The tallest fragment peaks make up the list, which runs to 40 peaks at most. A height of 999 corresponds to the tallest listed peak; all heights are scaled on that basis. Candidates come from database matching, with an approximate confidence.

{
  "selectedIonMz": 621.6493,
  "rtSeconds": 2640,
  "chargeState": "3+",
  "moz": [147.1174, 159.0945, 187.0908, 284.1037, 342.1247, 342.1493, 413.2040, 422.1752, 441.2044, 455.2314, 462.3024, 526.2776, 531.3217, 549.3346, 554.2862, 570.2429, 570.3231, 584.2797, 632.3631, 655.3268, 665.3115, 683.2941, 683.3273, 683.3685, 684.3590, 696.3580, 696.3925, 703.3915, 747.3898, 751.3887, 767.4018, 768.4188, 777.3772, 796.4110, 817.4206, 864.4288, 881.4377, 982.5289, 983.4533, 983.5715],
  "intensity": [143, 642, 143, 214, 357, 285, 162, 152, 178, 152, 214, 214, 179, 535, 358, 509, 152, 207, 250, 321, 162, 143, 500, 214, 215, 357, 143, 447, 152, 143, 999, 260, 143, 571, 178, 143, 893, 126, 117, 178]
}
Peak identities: 147.1174 [y1], 462.3024 [y4], 549.3346 [y5], 696.3580 [y6], 767.4018 [y7], 881.4377 [y8], 655.3268 [y11²⁺], 455.2314 [b4], 554.2862 [b5], 683.3273 [b6], 796.4110 [b7], 982.5289 [b8], 531.3217 [y5-H2O], 632.3631 [y6-CH4SO], 864.4288 [y8-NH3], 665.3115 [b6-H2O], 768.4188 [a7], 441.2044 [internal PEDV], 570.2429 [internal PEDVE], 159.0945 [imm. W]
Peptide: LPEDVEIWNAM(ox)STLTK (prob. 99%)
Modified residues: oxidation on M11
Calculated mass: 1861.9132 Da
Cleavages seen: 10 of 15
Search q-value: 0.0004
Measured neutral mass: 1861.926 Da

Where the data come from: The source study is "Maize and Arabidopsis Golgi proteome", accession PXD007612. The study covers Arabidopsis thaliana and Zea mays. The study compares the proteomes of ER and Golgi membranes isolated by flotation centrifugation from etiolated maize coleoptiles and young Arabidopsis leaves, focusing on cell wall synthesis enzymes. Maize Golgi membranes were further separated by free-flow electrophoresis into fractions to examine how the proteins are distributed across them. The proteins underwent trypsin digestion. Data were collected on TripleTOF 5600.